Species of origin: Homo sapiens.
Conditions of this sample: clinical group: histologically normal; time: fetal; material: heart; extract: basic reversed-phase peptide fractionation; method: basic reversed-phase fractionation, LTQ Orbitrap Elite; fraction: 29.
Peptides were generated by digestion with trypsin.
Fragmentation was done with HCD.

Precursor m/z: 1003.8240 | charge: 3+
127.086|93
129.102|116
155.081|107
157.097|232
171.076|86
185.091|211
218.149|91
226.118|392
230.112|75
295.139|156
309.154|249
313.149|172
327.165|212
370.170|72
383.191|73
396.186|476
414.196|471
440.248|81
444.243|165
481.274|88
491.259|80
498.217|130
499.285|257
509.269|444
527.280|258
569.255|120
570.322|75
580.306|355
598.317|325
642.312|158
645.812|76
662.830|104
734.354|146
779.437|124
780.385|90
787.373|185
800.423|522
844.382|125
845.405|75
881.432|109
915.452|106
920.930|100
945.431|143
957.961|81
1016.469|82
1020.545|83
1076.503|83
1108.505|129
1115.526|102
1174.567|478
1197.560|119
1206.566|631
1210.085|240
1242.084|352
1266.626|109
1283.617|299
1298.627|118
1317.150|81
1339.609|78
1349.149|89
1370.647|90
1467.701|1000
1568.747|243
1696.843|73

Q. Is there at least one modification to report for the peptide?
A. Yes. To report: oxidation on M13.

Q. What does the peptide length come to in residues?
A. The peptide has 29 residues.

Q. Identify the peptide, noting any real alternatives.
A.
1) SPQTLAPVGEDAM[+15.9949]KTPSPAAEDAREPEAK	0.99

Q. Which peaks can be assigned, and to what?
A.
1467.701 → y14
1206.566 → y23²⁺
800.423 → y7
1174.567 → y23-CH4SO²⁺
396.186 → b4-H2O
414.196 → b4
509.269 → b5-H2O
226.118 → int PQ
580.306 → b6-H2O
1242.084 → y24²⁺
598.317 → b6
1283.617 → y12
527.280 → b5
499.285 → a5
309.154 → int PQT-H2O
1568.747 → y15
1210.085 → b24-H2O²⁺
157.097 → a2
327.165 → int PQT
185.091 → b2
313.149 → b3
444.243 → y4
642.312 → y12²⁺
295.139 → b3-H2O
734.354 → y14²⁺
498.217 → int PVGED
1108.505 → y21²⁺
569.255 → int PVGEDA
1197.560 → y23-H2O²⁺
1298.627 → y25²⁺
129.102 → y1-H2O
1266.626 → y25-CH4SO²⁺
915.452 → y8
1115.526 → y10
218.149 → y2
1370.647 → y13
1349.149 → y26²⁺
1076.503 → y21-CH4SO²⁺
440.248 → int PQTL
1317.150 → y26-CH4SO²⁺
957.961 → y18²⁺
570.322 → a6
230.112 → int QT
383.191 → int PVGE
1696.843 → y16

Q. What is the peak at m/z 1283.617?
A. Assignment for m/z 1283.617: y12, i.e. the last 12 residues (PAAEDAREPEAK), charge 1+.

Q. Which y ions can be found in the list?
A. y2, y4, y7, y8, y10, y12, y13, y14, y15, y16, y18, y21, y23, y24, y25 and y26.

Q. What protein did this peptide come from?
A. Symplekin (SYMPK, Q92797), residues 1243 to 1271.

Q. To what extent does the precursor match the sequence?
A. The error is +3.5 ppm, given a calculated m/z of 1003.8205.